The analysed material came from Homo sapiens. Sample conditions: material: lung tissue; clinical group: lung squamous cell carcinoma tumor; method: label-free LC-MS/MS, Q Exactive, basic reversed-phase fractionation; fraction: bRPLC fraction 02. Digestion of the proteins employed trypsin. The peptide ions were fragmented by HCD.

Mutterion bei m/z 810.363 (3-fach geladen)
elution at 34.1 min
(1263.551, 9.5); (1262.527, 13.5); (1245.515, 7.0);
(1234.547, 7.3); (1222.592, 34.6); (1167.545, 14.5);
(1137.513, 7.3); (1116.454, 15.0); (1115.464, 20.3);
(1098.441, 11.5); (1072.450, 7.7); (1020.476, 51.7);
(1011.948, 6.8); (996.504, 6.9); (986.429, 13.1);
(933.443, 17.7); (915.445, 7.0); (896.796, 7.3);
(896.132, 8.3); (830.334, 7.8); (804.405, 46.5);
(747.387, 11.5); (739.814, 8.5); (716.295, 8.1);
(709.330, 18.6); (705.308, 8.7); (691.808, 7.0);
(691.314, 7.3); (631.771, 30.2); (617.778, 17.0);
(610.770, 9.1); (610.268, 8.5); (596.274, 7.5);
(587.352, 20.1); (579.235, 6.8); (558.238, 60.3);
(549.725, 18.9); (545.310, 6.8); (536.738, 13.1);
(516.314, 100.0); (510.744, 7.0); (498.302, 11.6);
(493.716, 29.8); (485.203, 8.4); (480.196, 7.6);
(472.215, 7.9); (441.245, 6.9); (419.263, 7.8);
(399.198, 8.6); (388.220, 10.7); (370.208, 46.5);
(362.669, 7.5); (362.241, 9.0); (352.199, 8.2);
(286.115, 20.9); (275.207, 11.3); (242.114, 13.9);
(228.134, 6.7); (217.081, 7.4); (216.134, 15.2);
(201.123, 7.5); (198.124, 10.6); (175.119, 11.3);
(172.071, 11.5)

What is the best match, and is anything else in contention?
(carb)-INHC(cam)RFDEFFSEGC(cam)APGSKK (0.99)

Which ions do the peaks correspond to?
- internal SK-H2O, 198.124
- internal SK, 216.134
- internal SE, 217.081
- internal PGS, 242.114
- y2, 275.207
- y3, 362.241
- b5 2+, 362.669
- internal PGSK, 370.208
- y4, 419.263
- b7-NH3 2+, 485.203
- b7 2+, 493.716
- y5-H2O, 498.302
- y10 2+, 510.744
- y5, 516.314
- b8-NH3 2+, 549.725
- b8 2+, 558.238
- internal C(cam)RFD, 579.235
- y6, 587.352
- b9 2+, 631.771
- b10 2+, 705.308
- b11-H2O 2+, 739.814
- y7, 747.387
- y8, 804.405
- y9-H2O, 915.445
- y9, 933.443
- b7, 986.429
- y10, 1020.476
- b8-NH3, 1098.441
- b8, 1115.464
- y11, 1167.545
- a9, 1234.547
- b9-NH3, 1245.515
- b9, 1262.527

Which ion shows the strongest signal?
The ion observed at m/z 516.314 is y5. It represents the last 5 residues (PGSKK), charge 1+.

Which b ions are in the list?
b5, b7, b8, b9 and b10.